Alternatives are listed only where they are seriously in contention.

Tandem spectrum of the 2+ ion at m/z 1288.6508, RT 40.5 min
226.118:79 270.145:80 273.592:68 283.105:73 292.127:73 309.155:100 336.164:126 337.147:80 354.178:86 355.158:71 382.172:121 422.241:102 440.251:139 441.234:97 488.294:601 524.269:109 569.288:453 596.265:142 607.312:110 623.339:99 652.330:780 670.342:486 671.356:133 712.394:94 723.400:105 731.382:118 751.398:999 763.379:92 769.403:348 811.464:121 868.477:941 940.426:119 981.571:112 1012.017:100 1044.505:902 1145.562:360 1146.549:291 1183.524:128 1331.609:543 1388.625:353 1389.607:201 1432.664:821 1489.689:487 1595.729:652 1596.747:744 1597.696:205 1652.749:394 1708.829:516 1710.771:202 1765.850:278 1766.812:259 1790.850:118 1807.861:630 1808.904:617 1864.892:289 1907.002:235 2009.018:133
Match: [+57.0215]-APTIETVVLYTGETPSEQDQGKR
Match confidence: 0.70
Other contenders: anything else [0.30]
Labelled peaks: b2 226.118, b3-H2O 309.155, b4-H2O 422.241, b4 440.251, int. PTIE 441.234, y4 488.294, b5 569.288, b6-H2O 652.330, b6 670.342, y6 731.382, b7-H2O 751.398, b7 769.403, b8 868.477, b9 981.571, y9 1044.505, y10 1145.562, y12 1331.609, y13 1432.664, y14 1595.729, y15 1708.829, y16-NH3 1790.850, y16 1807.861

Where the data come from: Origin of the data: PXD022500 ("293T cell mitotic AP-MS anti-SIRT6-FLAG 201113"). The sample was sourced from Homo sapiens. Paclitaxel-arrested 293T cells lysed, anti-FLAG immunoprecipitation, SDS-PAGE, in-gel tryptic digestion; nano-LC C18 120 min gradient, Q Exactive HF-X DDA, ion trap CID MS/MS; Sequest HT/Proteome Discoverer and SAINT scoring. Sample details: strain: HEK293T; material: cells; treatment: paclitaxel (mitotic arrest); time: mitosis; medium: DMEM with 10% fetal bovine serum; extract: anti-FLAG immunoprecipitation, in-gel digest. Digested with trypsin. Peptide fragmentation: HCD.